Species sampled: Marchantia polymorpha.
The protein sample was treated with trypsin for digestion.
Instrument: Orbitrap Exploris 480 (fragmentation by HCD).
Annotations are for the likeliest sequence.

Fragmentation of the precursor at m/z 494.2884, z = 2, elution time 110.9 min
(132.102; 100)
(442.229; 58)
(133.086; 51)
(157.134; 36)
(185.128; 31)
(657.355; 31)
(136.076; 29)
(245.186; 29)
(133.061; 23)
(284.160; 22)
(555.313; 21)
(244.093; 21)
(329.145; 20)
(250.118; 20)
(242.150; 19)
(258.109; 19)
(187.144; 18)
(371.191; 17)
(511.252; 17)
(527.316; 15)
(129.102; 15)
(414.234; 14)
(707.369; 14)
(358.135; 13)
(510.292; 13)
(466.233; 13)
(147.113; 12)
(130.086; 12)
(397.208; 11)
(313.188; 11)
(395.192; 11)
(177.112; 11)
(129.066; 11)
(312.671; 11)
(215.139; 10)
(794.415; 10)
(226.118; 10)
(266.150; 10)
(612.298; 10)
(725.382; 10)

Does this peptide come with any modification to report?
Modifications to report: none.

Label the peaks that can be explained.
132.102 is y(1); 157.134 is a(2); 185.128 is b(2); 242.150 is b(3); 245.186 is y(2); 258.109 is internal-GAE; 313.188 is b(4); 329.145 is internal-AGAE; 371.191 is internal-GAEL; 414.234 is a(5); 442.229 is b(5); 527.316 is a(6); 555.313 is b(6); 725.382 is b(8)-H2O

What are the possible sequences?
LAGAELSTLL
Confidence: near certain
Also possible: none

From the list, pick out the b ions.
b2, b3, b4, b5 and b6.

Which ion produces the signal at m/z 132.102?
m/z 132.102 corresponds to y(1), i.e. the last residue (L), charge 1+.

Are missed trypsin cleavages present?
It has none.